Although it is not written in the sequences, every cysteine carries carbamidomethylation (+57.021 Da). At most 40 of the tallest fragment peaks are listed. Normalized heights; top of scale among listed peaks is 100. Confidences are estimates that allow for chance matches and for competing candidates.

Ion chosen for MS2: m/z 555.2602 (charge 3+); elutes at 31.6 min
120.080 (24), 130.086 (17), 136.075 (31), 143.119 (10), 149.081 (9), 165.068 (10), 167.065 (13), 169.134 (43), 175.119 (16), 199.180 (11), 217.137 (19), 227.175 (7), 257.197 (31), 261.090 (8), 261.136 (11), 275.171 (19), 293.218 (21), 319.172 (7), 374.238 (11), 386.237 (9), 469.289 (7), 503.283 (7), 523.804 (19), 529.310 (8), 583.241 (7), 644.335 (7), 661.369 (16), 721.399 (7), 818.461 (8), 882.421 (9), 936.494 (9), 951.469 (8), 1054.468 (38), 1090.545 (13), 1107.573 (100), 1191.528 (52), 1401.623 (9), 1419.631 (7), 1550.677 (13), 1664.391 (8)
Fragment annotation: 1191.53: y(11); 1054.47: y(10); 136.08: imm Y; 217.14: a(2); 275.17: y(3); 130.09: y(1)-NH3; 1550.68: y(14); 374.24: y(4); 1401.62: y(13)-H2O; 882.42: y(8); 503.28: y(5); 1419.63: y(13)
Suggested sequence: LMEVHGDYSEEVGAK
Probability: 0.99
Other candidates: n/a
Modified residues: none
Mass error: +1.7 ppm
Bonds covered: 8 of 14
Residues the ladder does not order: E3-V4, G6-D7, Y8-E10, G13-K15

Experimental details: Experimental condition: organism: Physcomitrella patens. The enzyme used for digestion was trypsin. Instrument | Q Exactive.